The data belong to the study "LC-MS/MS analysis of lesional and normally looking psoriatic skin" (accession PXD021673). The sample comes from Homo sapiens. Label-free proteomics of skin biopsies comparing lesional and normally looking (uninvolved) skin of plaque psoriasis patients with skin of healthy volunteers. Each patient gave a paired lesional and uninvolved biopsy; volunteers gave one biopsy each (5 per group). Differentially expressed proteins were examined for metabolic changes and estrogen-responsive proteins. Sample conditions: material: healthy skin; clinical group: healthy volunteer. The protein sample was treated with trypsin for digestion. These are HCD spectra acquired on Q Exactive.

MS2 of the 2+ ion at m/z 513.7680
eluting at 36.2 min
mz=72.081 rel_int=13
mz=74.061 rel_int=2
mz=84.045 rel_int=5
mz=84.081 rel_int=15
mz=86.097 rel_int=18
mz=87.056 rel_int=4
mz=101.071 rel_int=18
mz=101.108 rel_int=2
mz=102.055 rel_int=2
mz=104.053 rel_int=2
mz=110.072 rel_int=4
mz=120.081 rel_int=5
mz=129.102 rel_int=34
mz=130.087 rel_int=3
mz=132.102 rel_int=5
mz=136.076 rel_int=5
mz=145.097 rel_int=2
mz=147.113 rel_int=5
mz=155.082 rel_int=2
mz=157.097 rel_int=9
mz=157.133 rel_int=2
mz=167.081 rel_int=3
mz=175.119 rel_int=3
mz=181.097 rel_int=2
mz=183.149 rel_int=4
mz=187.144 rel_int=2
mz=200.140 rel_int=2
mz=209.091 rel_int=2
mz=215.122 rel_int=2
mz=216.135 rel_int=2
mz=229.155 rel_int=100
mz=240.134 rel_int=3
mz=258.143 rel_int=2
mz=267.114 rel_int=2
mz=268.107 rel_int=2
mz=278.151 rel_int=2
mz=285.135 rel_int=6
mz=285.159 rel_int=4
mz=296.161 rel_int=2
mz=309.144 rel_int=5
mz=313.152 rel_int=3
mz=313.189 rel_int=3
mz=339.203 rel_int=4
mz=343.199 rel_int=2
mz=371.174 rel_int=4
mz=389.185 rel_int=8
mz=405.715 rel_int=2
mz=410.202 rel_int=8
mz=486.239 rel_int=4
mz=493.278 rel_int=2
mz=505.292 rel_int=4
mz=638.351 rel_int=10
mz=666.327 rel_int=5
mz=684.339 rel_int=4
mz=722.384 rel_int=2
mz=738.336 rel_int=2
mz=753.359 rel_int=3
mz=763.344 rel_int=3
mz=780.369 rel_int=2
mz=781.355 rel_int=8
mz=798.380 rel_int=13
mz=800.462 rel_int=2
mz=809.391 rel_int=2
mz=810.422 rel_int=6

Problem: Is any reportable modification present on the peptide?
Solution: The answer is no.

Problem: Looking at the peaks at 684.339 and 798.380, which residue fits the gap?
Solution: The difference is 114.041, which corresponds to asparagine (N), residue mass 114.043.

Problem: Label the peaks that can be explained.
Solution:
ion	m/z
y1 +I	132.102
y2 +P	229.155
y3 +N	343.199
y6 +PPT	638.351
b2 +KE	258.143
b3 +M	389.185
b4 +P	486.239
b6 +PT	684.339
b7 +N	798.380
b2-H2O	240.134
b3-H2O	371.174
b6-H2O	666.327
b7-H2O	780.369
b7-NH3	781.355
a1	101.108
int PPT-H2O	278.151
int PPT	296.161
int PTN	313.152
int PPTN	410.202
immonium T	74.061
immonium E-H2O	84.045
immonium K-NH3	84.081
immonium L/I	86.097
immonium N	87.056
immonium E	102.055
immonium M	104.053

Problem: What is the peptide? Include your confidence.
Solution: KEMPPTNPI (firm)

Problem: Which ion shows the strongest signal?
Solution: Ion: y2. m/z: 229.155. Corresponds to the last 2 residues (PI), charge 1+.